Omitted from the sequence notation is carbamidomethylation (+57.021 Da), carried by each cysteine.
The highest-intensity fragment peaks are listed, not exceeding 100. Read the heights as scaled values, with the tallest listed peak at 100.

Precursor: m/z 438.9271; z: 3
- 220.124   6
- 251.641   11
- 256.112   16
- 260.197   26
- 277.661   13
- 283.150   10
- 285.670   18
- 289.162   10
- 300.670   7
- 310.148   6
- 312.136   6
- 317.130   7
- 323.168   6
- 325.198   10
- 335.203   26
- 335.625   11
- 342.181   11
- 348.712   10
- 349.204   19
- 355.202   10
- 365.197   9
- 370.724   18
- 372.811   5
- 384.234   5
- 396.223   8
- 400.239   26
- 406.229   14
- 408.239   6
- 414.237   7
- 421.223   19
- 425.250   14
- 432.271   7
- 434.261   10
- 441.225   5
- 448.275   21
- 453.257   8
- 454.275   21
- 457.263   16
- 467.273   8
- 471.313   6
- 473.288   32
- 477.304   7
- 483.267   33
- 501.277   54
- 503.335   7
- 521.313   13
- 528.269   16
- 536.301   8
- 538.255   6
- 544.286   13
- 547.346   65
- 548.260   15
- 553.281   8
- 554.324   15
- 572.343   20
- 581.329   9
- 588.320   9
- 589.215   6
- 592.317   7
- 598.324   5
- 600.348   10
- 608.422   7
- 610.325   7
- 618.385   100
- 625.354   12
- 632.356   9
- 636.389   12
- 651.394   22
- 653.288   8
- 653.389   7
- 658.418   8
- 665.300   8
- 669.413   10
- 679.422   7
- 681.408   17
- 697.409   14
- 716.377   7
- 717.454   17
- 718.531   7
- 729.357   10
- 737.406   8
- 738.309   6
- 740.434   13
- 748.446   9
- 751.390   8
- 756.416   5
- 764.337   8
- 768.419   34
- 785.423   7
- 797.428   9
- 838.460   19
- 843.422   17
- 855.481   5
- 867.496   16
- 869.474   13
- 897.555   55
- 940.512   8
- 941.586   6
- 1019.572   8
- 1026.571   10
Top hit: DRKTPVAVSTIK
Estimated probability: 99%
PTMs: none
Formula: C57H103N17O18
Theoretical neutral mass: 1313.7667 Da
Intensity explained: 32%
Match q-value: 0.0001
Neutral mass: 1313.759 Da
What each peak is:
mz,ion
260.197,y(2)
349.204,b(6)(2+)
425.250,b(8)-H2O(2+)
434.261,b(8)(2+)
448.275,y(4)
483.267,b(4)-H2O
501.277,b(4)
547.346,y(5)
598.324,b(5)
618.385,y(6)
697.409,b(6)
717.454,y(7)
867.496,b(8)
897.555,y(9)-H2O

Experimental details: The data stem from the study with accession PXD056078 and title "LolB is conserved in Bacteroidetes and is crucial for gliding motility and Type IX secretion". Species of origin: Flavobacterium johnsoniae. The digestion used trypsin. Acquisition was done on timsTOF Pro.